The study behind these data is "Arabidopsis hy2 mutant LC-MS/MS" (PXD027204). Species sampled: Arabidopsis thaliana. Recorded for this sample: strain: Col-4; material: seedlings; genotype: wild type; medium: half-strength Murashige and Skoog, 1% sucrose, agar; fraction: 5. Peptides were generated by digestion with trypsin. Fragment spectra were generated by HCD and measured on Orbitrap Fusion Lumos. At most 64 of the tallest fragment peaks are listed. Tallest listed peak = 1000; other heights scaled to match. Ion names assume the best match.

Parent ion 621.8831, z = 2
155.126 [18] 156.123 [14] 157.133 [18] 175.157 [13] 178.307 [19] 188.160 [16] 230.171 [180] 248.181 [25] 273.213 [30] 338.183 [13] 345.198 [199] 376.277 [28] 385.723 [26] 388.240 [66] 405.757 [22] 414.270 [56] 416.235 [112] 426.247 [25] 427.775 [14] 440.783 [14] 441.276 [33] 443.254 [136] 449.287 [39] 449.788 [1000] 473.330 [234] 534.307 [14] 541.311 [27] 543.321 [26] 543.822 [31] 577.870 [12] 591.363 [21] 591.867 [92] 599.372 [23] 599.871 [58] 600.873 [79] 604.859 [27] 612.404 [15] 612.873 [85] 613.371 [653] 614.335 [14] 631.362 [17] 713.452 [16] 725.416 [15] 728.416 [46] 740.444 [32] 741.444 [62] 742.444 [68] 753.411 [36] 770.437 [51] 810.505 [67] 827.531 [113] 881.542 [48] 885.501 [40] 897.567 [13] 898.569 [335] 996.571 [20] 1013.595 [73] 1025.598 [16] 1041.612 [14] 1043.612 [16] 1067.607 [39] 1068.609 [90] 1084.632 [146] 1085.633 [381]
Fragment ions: y(1) (376.277), y(2) (473.330), y(5) (827.531), y(5)(2+) (414.270), y(6) (898.569), y(6)(2+) (449.788), b(1) (345.198), b(2) (416.235), b(4) (614.335), b(5) (770.437), b(5)(2+) (385.723), y(3)-NH3 (612.404), y(4)-NH3 (713.452), y(5)-NH3 (810.505), y(5)-NH3(2+) (405.757), y(6)-NH3 (881.542), y(6)-H2O(2+) (440.783), y(6)-NH3(2+) (441.276), b(5)-NH3 (753.411), a(2) (388.240), a(5) (742.444), parent-H2O(2+) (612.873), parent-NH3(2+) (613.371), int APTR (426.247), cleaved tag (230.171)
Match: (+229.16)-DAPTRPK(+229.16) (confidence 98%)
Molecular formula: C49[13C]8H97N13[15N]2O15; Mass error: +1.5 ppm; Bond coverage: 5 of 6; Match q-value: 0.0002; Observed mass: 1241.752 Da; Order not fixed by the main ion series: P3-T4